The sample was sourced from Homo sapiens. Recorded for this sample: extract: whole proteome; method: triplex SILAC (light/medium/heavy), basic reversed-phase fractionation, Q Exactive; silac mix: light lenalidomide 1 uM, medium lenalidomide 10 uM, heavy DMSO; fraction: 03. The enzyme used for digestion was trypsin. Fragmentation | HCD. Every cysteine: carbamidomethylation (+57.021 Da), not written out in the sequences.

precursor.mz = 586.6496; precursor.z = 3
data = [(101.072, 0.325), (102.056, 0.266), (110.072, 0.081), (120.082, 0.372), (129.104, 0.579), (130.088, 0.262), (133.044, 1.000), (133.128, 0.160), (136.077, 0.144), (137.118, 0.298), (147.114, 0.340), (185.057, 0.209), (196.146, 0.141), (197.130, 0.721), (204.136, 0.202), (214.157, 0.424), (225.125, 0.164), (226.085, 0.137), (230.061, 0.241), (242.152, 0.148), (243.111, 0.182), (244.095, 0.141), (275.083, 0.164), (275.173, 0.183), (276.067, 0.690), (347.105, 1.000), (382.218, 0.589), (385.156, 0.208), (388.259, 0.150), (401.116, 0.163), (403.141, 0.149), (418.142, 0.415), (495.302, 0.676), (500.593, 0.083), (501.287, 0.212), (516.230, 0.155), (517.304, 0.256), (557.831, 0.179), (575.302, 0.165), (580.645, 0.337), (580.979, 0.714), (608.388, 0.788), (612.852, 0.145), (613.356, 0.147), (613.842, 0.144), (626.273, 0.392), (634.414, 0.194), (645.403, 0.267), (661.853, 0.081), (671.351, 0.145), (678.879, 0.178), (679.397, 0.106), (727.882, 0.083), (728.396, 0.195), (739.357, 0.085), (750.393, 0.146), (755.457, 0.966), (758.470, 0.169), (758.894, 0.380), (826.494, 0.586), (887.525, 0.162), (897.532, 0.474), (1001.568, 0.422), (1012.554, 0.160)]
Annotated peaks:
- y1 +K, 147.11
- y2 +Q, 275.17
- y3 +L, 388.26
- y4 +E, 517.30
- y5 +K, 645.40
- y6 +L, 758.47
- y7 +E, 887.53
- y8 +N, 1001.57
- y8^2+, 501.29
- y9^2+ +I, 557.83
- y11^2+ +NQ, 678.88
- y12^2+ +C, 758.89
- b2 +QL, 242.15
- b4 +CN, 516.23
- y1-H2O, 129.10
- y1-NH3, 130.09
- y10-H2O^2+, 612.85
- y10-NH3^2+, 613.36
- y12-NH3^2+, 750.39
- b2-NH3, 225.13
- b3-NH3, 385.16
- b5-H2O, 626.27
- b6-H2O, 739.36
- a1, 101.07
- a2, 214.16
- precursor-H2O^3+, 580.65
- precursor-NH3^3+, 580.98
- internal CNQ, 403.14
- Imm-E, 102.06
- Imm-C(cam), 133.04
Proposed peptides:
* QLCNQINELKELQK - very high
Calculated monoisotopic mass: 1756.9142 Da
Backbone bonds with an ion: 12 of 13
Protein match: Centrosomal protein POC5 (POC5, Q8NA72)
Position in protein: 206-219
Taxon: Homo sapiens
Neutral mass: 1756.927 Da
Order not fixed by the main ion series: Q1-L2